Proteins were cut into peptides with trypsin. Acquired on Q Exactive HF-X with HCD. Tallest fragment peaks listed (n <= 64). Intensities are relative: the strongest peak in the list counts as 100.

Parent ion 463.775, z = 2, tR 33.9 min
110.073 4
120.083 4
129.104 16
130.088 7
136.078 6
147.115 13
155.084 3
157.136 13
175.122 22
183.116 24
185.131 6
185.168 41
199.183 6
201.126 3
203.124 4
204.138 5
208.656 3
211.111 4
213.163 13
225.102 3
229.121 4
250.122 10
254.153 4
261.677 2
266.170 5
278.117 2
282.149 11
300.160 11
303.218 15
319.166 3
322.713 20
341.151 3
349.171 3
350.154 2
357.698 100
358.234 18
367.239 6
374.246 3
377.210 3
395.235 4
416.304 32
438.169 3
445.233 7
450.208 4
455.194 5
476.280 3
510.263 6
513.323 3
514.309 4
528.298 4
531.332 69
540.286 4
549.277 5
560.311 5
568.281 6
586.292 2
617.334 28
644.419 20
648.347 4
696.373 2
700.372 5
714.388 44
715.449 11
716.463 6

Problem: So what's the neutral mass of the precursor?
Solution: Evaluating 2 × (m/z − 1.00728) gives 925.535 Da.

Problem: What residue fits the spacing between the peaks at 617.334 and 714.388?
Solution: Delta = 97.054; match: proline (P) (residue mass 97.053).

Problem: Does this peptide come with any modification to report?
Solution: The answer is no.

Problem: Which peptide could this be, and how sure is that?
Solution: VLPGGENLK
Estimated probability: 98%

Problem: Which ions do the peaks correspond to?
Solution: 129.104 y1-H2O, 130.088 y1-NH3, 147.115 y1, 185.168 a2, 213.163 b2, 341.151 internal PGGE, 357.698 y7^2+, 367.239 b4, 374.246 y3, 455.194 internal PGGEN, 560.311 y5, 568.281 internal PGGENL, 617.334 y6, 696.373 y7-H2O, 714.388 y7

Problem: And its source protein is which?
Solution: 2,3-bisphosphoglycerate-dependent phosphoglycerate mutase (gpmA, A0A1D2LKI9, Brochothrix thermosphacta), residues 144 to 152.

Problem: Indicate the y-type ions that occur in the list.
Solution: y1, y3, y5, y6 and y7.